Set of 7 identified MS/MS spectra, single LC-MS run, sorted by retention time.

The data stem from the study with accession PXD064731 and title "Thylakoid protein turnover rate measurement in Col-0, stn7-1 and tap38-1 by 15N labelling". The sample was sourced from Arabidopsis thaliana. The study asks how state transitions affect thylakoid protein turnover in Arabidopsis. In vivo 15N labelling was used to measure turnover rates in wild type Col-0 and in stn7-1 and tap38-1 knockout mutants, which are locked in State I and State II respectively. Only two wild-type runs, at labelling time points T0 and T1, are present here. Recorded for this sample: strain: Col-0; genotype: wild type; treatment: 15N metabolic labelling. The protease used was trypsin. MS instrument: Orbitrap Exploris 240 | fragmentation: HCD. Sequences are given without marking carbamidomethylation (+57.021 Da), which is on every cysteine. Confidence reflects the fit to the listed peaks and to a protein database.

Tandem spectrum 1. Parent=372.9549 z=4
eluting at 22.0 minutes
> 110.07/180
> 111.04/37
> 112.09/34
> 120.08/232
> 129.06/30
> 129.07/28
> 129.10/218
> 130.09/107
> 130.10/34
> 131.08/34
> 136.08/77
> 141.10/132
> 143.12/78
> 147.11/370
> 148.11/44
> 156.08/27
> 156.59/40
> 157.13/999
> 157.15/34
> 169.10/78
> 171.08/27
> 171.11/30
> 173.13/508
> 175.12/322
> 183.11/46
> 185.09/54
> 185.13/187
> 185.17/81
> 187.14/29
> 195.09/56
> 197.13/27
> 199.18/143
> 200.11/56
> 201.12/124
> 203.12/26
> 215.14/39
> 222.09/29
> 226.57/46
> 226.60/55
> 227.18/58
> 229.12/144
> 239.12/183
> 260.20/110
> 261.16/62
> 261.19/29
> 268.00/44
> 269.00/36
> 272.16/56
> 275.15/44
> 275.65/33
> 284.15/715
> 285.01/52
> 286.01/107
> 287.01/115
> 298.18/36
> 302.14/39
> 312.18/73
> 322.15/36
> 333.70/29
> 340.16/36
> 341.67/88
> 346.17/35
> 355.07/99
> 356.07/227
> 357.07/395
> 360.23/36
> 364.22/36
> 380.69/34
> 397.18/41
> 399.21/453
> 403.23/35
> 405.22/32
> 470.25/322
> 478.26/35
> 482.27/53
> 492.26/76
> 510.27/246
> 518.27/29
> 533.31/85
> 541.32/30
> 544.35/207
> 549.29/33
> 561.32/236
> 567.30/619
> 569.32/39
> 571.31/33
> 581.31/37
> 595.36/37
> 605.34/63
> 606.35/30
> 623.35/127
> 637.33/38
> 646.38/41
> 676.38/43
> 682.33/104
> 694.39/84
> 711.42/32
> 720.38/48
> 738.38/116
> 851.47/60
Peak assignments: 175.12 -> y1 +R | 312.18 -> y2 +H | 156.59 -> y2^2 | 399.21 -> y3 +S | 200.11 -> y3^2 | 470.25 -> y4 +A | 567.30 -> y5 +P | 284.15 -> y5^2 | 682.33 -> y6 +D | 341.67 -> y6^2 | 185.13 -> b2 +AL | 581.31 -> b6 | 694.39 -> b7 +L | 549.29 -> y5-18 | 275.15 -> y5-18^2 | 405.22 -> b4-18 | 676.38 -> b7-18 | 157.13 -> a2 | 141.10 -> internal-PA-28 | 143.12 -> internal-GL-28 | 169.10 -> internal-PA | 171.11 -> internal-GL | 187.14 -> internal-LT-28 | 197.13 -> internal-LT-18 | 199.18 -> internal-LI-28 | 201.12 -> internal-ID-28 | 215.14 -> internal-LT | 227.18 -> internal-LI | 229.12 -> internal-ID | 239.12 -> internal-TH | 272.16 -> internal-TGL | 322.15 -> internal-THT-18 | 340.16 -> internal-THT | 397.18 -> internal-THTG | 110.07 -> imm(H) | 112.09 -> imm(R-17)
Likeliest peptide: ALTHTGLIDPASHR
ID confidence: near certain

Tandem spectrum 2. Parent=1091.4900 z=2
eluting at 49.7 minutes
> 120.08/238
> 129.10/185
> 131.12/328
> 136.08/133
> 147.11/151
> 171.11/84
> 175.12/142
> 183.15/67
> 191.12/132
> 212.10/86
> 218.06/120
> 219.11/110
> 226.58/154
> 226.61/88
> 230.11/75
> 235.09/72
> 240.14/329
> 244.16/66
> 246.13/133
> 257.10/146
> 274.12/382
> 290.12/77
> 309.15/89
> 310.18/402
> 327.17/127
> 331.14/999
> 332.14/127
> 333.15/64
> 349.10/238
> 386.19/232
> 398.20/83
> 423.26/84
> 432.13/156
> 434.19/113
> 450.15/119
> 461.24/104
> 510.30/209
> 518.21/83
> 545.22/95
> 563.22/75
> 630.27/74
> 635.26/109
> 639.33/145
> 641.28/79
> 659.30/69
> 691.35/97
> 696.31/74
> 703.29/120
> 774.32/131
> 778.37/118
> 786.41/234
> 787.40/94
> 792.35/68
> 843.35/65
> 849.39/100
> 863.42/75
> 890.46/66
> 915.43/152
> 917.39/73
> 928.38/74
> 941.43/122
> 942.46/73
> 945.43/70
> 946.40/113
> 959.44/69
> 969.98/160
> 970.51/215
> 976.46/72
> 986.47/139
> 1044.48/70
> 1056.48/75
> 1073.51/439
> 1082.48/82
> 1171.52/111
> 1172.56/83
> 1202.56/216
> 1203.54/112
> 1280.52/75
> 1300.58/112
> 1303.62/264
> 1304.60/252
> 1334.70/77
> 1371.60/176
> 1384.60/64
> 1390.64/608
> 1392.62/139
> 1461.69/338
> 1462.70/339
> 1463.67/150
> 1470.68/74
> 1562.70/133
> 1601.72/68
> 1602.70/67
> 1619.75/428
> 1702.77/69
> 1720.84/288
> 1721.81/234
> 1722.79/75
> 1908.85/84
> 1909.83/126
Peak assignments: 147.11 -> y1 +K | 310.18 -> y2 +Y | 423.26 -> y3 +I | 510.30 -> y4 +S | 639.33 -> y5 +E | 786.41 -> y6 +F | 986.47 -> y8 +AE | 1073.51 -> y9 +S | 1202.56 -> y10 +E | 1303.62 -> y11 +T | 1390.64 -> y12 +S | 1461.69 -> y13 +A | 1562.70 -> y14 +T | 1619.75 -> y15 +G | 1908.85 -> y18 +GMT | 274.12 -> b2 +LC | 331.14 -> b3 +G | 563.22 -> b5 +MT | 792.35 -> b8 +GTA | 129.10 -> y1-18 | 1056.48 -> y9-17 | 1601.72 -> y15-18 | 1602.70 -> y15-17 | 1702.77 -> y16-18 | 946.40 -> y18-17^2 | 545.22 -> b5-18 | 703.29 -> b7-18 | 774.32 -> b8-18 | 246.13 -> a2 | 1082.48 -> p-18^2 | 212.10 -> internal-GTA-18 | 218.06 -> internal-CG | 230.11 -> internal-GTA | 290.12 -> internal-GMT | 450.15 -> internal-CGMT | 120.08 -> imm(F) | 136.08 -> imm(Y) | 1462.70 -> y13 13C
Likeliest peptide: LCGMTGTASTESAEFESIYK
ID confidence: near certain

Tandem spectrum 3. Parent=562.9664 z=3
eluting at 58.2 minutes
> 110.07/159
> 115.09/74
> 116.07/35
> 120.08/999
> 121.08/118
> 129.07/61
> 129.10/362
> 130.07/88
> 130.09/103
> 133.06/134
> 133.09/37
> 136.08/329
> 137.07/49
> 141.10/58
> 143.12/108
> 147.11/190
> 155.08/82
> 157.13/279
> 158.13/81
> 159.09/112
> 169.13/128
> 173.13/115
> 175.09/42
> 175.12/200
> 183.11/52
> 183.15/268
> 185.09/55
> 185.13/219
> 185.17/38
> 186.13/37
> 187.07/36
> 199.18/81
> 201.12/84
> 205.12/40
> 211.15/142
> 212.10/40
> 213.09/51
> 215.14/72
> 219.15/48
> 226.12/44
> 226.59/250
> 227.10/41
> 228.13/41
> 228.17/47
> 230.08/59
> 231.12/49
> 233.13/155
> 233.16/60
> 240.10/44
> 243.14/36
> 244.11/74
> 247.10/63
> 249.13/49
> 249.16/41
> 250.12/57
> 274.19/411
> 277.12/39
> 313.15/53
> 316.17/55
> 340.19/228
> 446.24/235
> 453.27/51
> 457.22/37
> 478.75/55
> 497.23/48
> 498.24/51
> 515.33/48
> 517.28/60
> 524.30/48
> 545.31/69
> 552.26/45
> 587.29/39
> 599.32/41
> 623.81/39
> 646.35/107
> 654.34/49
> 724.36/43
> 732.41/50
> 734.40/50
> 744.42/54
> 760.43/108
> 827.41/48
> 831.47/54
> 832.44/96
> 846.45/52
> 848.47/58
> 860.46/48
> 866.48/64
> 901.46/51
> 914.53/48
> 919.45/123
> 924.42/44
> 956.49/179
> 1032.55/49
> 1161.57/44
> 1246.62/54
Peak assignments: 175.12 -> y1 +R | 274.19 -> y2 +V | 446.24 -> y4 +GD | 545.31 -> y5 +V | 646.35 -> y6 +T | 919.45 -> y9 +SGE | 1161.57 -> y11 +EI | 185.13 -> b2 +AL | 316.17 -> b3 +M | 157.13 -> a2
Likeliest peptide: ALMPIEISGETVGDVR
ID confidence: near certain

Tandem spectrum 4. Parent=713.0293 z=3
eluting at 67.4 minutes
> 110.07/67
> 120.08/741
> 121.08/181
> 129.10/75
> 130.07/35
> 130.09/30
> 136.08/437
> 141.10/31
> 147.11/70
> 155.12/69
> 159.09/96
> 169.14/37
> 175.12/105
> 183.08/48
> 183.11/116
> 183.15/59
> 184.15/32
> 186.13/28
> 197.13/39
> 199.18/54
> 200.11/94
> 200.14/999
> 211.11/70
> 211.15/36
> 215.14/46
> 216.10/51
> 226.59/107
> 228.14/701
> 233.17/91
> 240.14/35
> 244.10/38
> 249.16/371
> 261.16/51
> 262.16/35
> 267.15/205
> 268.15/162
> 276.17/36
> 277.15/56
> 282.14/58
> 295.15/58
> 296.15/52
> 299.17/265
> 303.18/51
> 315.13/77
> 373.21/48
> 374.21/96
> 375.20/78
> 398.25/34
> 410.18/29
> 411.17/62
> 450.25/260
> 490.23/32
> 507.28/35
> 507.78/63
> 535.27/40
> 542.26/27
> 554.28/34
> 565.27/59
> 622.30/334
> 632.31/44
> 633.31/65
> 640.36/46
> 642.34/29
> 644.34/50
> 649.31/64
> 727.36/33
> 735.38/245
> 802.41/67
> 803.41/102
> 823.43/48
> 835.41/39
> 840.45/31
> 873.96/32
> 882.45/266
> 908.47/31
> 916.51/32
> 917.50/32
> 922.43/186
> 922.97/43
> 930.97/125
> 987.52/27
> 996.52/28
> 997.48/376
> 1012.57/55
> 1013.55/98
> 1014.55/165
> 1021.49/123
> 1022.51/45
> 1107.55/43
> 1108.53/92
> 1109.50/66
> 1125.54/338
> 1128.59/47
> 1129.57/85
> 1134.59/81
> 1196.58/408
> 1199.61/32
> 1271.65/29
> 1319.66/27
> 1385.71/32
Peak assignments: 175.12 -> y1 +R | 262.16 -> y2 +S | 535.27 -> y5 +AAM | 649.31 -> y6 +N | 835.41 -> y7 +W | 922.43 -> y8 +S | 1021.49 -> y9 +V | 1134.59 -> y10 +L | 1271.65 -> y11 +H | 1385.71 -> y12 +N | 823.43 -> y14^2 +FL | 873.96 -> y15^2 +T | 930.97 -> y16^2 +N | 987.52 -> y17^2 +I | 277.15 -> b2 +YI | 622.30 -> b5-17 | 735.38 -> b6-17 | 249.16 -> a2 | 110.07 -> imm(H) | 120.08 -> imm(F) | 136.08 -> imm(Y) | 159.09 -> imm(W)
Likeliest peptide: YINTFLNHLVSWNAAMSR
ID confidence: near certain

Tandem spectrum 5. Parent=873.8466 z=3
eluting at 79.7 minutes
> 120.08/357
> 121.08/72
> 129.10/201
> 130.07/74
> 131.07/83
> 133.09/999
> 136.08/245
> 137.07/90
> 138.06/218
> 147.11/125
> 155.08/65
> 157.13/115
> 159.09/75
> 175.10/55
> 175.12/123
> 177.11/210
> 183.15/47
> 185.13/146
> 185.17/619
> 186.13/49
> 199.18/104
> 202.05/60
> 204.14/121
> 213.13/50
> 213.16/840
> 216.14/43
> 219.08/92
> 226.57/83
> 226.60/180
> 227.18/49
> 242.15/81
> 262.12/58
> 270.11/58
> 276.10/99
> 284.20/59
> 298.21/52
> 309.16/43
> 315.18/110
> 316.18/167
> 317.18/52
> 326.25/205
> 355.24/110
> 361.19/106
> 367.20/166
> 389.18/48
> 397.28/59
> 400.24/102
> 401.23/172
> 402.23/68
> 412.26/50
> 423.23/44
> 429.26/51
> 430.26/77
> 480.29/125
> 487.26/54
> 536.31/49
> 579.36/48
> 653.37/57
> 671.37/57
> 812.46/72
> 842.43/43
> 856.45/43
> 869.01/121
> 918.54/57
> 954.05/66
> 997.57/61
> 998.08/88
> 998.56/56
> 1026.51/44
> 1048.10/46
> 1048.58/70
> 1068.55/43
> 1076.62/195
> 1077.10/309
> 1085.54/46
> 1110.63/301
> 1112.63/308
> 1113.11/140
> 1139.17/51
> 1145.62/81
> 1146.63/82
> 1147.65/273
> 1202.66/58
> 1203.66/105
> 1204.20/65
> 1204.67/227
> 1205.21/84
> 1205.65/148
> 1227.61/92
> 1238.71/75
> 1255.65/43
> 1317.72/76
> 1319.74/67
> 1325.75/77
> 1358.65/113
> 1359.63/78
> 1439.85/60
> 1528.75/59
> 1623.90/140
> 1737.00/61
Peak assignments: 147.11 -> y1 +K | 204.14 -> y2 +G | 367.20 -> y3 +Y | 480.29 -> y4 +L | 579.36 -> y5 +V | 1110.63 -> y10 | 1238.71 -> y11 +K | 1325.75 -> y12 +S | 1623.90 -> y15 +GQL | 812.46 -> y15^2 | 1737.00 -> y16 +I | 869.01 -> y16^2 | 918.54 -> y17^2 +V | 954.05 -> y18^2 +A | 997.57 -> y19^2 +S | 1048.10 -> y20^2 +T | 1076.62 -> y21^2 +G | 1147.65 -> y23^2 +AA | 1204.20 -> y24^2 +I | 213.16 -> b2 +VL | 326.25 -> b3 +I | 397.28 -> b4 +A | 129.10 -> y1-18 | 186.13 -> y2-18 | 185.17 -> a2 | 284.20 -> internal-AVI | 298.21 -> internal-LIA | 412.26 -> internal-IGQL | 120.08 -> imm(F) | 136.08 -> imm(Y) | 998.08 -> y19^2 13C
Likeliest peptide: VLIAAGTSAVIGQLSKPFTSVVLYGK
ID confidence: near certain

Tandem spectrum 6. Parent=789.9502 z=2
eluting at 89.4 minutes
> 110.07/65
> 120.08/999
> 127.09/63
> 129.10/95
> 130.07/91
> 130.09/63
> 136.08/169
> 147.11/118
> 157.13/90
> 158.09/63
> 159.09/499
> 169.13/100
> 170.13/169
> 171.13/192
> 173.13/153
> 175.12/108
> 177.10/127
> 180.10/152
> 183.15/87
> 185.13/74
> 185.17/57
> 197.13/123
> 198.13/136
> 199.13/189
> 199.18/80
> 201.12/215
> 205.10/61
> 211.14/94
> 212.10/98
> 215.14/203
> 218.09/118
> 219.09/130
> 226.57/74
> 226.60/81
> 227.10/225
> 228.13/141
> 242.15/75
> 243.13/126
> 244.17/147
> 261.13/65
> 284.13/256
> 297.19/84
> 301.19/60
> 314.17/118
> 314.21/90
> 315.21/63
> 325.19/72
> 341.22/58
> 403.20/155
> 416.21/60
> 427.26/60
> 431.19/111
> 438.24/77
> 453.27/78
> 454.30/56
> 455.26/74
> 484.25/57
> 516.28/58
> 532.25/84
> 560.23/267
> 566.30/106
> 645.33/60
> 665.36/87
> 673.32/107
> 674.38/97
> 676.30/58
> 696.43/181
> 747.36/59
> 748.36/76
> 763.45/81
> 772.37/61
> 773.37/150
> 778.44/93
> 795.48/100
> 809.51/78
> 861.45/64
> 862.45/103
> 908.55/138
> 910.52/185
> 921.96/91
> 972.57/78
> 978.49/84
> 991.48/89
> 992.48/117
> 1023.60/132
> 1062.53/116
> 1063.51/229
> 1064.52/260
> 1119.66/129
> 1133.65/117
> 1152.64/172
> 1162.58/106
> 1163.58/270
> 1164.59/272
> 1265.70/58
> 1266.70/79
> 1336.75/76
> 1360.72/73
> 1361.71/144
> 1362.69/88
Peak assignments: 175.12 -> y1 +R | 763.45 -> y6 | 910.52 -> y7 +F | 1023.60 -> y8 +L | 1152.64 -> y9 +E | 1336.75 -> y11 +AI | 243.13 -> b2 +EI | 314.17 -> b3 +A | 427.26 -> b4 +I | 158.09 -> y1-17 | 215.14 -> a2 | 120.08 -> imm(F)
Likeliest peptide: EIAIELFQTFVIR
ID confidence: near certain

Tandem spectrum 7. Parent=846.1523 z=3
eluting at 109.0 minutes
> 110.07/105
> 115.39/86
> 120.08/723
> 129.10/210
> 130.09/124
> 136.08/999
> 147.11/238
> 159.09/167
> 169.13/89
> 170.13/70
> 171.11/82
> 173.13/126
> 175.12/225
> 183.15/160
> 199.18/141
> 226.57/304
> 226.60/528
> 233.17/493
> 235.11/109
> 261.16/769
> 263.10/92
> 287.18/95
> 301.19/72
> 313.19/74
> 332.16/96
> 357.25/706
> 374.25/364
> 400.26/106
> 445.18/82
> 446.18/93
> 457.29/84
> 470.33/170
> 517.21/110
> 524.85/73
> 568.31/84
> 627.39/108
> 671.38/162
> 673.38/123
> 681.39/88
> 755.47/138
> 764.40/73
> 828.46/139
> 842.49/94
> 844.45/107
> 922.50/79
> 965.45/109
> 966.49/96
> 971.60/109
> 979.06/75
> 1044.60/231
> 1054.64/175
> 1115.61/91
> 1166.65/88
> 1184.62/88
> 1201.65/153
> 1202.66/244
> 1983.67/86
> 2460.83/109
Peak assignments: 147.11 -> y1 +K | 357.25 -> y3 +PI | 470.33 -> y4 +L | 755.47 -> y7 +GEV | 1044.60 -> y10 +TST | 1202.66 -> y12 +SA | 261.16 -> b2 +FL | 374.25 -> b3 +I | 971.60 -> b10 | 129.10 -> y1-18 | 130.09 -> y1-17 | 1054.64 -> b11-18 | 233.17 -> a2 | 171.11 -> internal-LG | 120.08 -> imm(F) | 136.08 -> imm(Y)
Likeliest peptide: FLILGGGSLLTYVSATSTGEVLPIK
ID confidence: very likely